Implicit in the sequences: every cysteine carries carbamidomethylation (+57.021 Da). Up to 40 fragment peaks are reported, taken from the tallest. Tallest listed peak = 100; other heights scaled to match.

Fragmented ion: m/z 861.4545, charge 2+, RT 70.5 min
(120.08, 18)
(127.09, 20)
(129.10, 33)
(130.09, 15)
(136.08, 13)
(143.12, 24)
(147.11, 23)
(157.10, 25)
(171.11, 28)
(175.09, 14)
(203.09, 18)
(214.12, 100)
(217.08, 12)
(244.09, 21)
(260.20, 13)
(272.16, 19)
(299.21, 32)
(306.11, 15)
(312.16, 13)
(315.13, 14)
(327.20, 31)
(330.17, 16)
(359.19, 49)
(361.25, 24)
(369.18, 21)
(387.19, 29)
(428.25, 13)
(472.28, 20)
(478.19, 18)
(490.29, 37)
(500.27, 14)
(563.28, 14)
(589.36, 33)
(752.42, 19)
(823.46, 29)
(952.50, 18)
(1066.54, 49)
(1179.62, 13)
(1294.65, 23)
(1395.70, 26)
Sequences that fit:
1) [Carbamyl]-LGLTDINEAYVETLK | 0.99
Mods: carbamylation on the N-terminus
Elemental formula: C76H124N18O27
Precursor error: +3.5 ppm
Backbone bonds with an ion: 14 of 14
Protein match: Cysteine protease ATG4B (ATG4B, Q9Y4P1)
Observed mass: 1720.894 Da
Fragment annotation: b2 at 214.12, y9 at 1066.54, y4 at 490.29, y5 at 589.36, a1 at 129.10, a3 at 299.21, b3 at 327.20, y7 at 823.46, internal-GLTD at 387.19, internal-GL at 171.11, y12 at 1395.70, b1 at 157.10, y3 at 361.25, internal-GL-CO at 143.12, y1 at 147.11, y11 at 1294.65, internal-NE at 244.09, y4-H2O at 472.28, y6 at 752.42, internal-GLT at 272.16, internal-NEAY at 478.19, y8 at 952.50, internal-LTD at 330.17, y1-NH3 at 130.09, internal-NEA at 315.13, y10 at 1179.62, imm Y at 136.08, b4 at 428.25, y2 at 260.20, internal-LTD-H2O at 312.16, internal-TD at 217.08

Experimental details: This one is from Homo sapiens. Conditions of this sample: clinical group: histologically normal; time: adult; material: monocytes; extract: basic reversed-phase peptide fractionation; method: basic reversed-phase fractionation, LTQ Orbitrap Elite; fraction: 12. The digesting enzyme was trypsin. Fragmented using HCD.